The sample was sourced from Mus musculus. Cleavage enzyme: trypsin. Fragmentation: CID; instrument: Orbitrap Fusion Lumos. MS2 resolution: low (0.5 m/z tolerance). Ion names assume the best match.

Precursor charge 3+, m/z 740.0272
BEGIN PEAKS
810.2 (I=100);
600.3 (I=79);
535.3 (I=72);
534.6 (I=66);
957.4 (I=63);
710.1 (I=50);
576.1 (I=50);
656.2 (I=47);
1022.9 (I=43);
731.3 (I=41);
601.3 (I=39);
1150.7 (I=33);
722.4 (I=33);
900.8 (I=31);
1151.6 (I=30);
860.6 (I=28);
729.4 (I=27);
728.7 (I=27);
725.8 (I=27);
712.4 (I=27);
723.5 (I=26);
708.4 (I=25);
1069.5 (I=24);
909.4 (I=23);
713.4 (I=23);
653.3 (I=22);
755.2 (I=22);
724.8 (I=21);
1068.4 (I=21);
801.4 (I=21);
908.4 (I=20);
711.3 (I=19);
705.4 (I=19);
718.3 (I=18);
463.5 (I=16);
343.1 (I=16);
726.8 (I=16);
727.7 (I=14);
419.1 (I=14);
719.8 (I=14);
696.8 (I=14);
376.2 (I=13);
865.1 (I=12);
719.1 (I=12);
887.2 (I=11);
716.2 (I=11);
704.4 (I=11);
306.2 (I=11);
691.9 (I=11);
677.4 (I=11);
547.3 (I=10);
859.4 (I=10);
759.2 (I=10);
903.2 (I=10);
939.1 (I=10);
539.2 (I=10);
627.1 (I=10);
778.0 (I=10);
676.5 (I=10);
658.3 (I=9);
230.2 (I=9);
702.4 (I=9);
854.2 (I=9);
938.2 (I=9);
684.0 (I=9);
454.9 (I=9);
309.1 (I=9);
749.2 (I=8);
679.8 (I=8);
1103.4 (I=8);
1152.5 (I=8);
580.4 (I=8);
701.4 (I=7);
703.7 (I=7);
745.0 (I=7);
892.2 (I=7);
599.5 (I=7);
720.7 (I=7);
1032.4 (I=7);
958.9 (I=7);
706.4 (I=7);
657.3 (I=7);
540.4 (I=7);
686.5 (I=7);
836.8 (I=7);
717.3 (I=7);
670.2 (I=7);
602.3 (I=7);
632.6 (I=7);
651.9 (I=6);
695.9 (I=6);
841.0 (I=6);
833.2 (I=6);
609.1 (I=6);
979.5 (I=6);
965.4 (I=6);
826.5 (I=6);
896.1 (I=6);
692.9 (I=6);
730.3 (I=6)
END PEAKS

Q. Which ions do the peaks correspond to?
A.
306.2,y2+ +MR
419.1,y3+ +L
547.3,y4+ +Q
710.1,y5+ +Y
1150.7,y9+
576.1,y9++
656.2,y10++ +C(+57.02)
810.2,y13++ +PPN
343.1,b1+ +(+229.16)-L
600.3,b3+ +PC(+57.02)
908.4,b6+ +PPN
1068.4,b7+ +C(+57.02)
705.4,b10++ +PDE
900.8,b13++ +VYQ
957.4,b14++ +L
1022.9,b15++ +M
938.2,y7+ or y15++
601.3,b3+ M+1
1151.6,y9+ M+1

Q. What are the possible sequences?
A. (+229.16)-LPC(+57.02)PPNC(+57.02)PDEVYQLMR
Match confidence: almost certain, 99%

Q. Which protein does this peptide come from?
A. Tyrosine-protein kinase JAK1 (Jak1, P52332), residues 1113 to 1128.

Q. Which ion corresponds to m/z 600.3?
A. For m/z 600.3, the assignment is b3+: the first 3 residues (LPC), charge 1+.